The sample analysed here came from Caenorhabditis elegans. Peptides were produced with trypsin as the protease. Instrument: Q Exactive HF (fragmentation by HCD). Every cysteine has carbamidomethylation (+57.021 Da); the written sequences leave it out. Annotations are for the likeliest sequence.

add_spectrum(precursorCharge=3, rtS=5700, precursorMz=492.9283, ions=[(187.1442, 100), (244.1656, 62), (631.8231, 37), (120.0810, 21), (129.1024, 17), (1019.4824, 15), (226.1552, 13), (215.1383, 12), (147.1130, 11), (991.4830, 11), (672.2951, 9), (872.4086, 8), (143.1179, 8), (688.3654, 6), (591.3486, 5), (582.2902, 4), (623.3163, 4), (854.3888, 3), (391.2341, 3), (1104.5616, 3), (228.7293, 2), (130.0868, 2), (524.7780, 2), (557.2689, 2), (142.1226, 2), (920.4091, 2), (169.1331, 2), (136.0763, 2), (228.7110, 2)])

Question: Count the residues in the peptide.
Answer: A total of 13 residues.

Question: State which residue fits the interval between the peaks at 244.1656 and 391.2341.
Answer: A residue mass of 147.0684, that of phenylalanine (F), matches the observed gap of 147.0685.

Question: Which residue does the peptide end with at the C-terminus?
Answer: K (lysine).

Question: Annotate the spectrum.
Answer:
  187.1442 a2
  244.1656 y2
  631.8231 y11^2+
  120.0810 imm(F)
  129.1024 y1-H2O
  226.1552 y2-H2O
  215.1383 b2
  147.1130 y1
  688.3654 y12^2+
  591.3486 y5
  582.2902 y10^2+
  391.2341 y3
  130.0868 y1-NH3
  524.7780 y9^2+

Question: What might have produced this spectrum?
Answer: TLVDRADDLSFPK
Certainty: 99%

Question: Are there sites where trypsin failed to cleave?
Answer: It contains 1, located after R5.

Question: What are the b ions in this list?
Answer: b2.